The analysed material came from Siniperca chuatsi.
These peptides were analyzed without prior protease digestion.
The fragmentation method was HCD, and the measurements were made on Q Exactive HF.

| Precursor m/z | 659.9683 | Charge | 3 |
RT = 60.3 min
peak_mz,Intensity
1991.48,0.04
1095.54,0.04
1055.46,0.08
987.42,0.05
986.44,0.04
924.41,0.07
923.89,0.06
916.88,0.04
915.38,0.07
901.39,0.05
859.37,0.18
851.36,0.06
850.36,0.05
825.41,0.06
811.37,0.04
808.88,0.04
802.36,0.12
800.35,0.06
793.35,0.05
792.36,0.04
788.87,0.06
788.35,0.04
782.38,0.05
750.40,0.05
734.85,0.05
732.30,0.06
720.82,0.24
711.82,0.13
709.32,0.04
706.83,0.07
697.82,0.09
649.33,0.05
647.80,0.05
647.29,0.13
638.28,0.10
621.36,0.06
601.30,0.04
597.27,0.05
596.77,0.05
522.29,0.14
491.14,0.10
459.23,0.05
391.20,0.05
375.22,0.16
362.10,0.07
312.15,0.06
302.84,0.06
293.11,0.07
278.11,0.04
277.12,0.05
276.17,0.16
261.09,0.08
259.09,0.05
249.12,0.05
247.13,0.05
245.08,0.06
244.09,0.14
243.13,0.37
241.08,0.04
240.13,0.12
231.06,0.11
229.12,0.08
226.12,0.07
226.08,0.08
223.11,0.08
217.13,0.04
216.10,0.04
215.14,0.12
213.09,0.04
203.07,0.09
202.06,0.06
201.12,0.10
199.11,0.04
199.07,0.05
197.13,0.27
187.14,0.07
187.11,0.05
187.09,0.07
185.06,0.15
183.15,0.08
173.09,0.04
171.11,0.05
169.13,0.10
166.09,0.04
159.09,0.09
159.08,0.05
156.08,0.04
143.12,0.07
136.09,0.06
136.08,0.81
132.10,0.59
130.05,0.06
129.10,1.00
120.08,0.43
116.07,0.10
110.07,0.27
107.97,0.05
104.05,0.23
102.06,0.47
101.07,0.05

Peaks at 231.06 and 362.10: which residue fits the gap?
Gap: 131.04 | Match: methionine (M) | Residue mass: 131.04

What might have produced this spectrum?
DDMEKIWHHTFYNEL (0.99)

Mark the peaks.
E immonium 102.06, M immonium 104.05, H immonium 110.07, F immonium 120.08, y1+ 132.10, Y immonium 136.08, W immonium 159.09, a2+ 203.07, int. NE-CO 216.10, int. NE-H2O 226.08, b2+ 231.06, y2-H2O+ 243.13, int. NE 244.09, int. TF 249.12, int. ME 261.09, int. YN 278.11, b3+ 362.10, b4+ 491.14, b9++ 596.77, b9++ 13C 597.27, b10-H2O++ 638.28, b10++ 647.29, b11-H2O++ 711.82, b11++ 720.82, b12-H2O++ 793.35, b12++ 802.36, y12++ 808.88, b13-H2O++ 850.36, b13++ 859.37, b7-NH3+ 901.39, b14-NH3++ 915.38, b14++ 923.89, b8+ 1055.46